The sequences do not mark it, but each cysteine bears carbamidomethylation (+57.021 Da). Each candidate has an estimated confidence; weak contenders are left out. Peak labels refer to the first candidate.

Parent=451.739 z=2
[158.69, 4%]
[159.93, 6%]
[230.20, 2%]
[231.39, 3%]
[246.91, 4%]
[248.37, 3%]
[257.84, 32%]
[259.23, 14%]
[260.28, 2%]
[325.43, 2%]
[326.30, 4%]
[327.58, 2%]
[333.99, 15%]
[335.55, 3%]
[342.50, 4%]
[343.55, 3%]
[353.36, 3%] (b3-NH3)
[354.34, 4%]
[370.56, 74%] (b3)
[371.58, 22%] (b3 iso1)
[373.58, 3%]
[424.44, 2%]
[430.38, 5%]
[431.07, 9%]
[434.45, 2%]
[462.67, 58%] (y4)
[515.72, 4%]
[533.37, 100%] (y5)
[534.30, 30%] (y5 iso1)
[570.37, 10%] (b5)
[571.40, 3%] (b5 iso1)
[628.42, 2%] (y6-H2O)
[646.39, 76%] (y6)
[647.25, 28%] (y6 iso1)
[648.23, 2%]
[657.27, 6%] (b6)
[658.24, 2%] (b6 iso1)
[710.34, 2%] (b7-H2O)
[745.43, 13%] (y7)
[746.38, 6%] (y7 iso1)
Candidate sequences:
1. [Carbamyl]-NVLAESAR, 90%
Theoretical neutral mass: 901.4617 Da | Share of listed intensity explained: 76% | Bond coverage: 6 of 7 | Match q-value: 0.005

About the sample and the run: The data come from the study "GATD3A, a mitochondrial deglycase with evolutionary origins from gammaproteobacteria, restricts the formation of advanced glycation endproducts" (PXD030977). The sample derives from Mus musculus. The sample: strain: C57BL/6J; material: heart left ventricle mitochondria; genotype: Gatd3a FLAG knock-in (homozygous); extract: anti-FLAG co-immunoprecipitation of GATD3A. Digestion protease: trypsin. Which instrument and fragmentation? Orbitrap Fusion Lumos and CID. Low-resolution MS/MS; allow 0.5 m/z on fragment masses.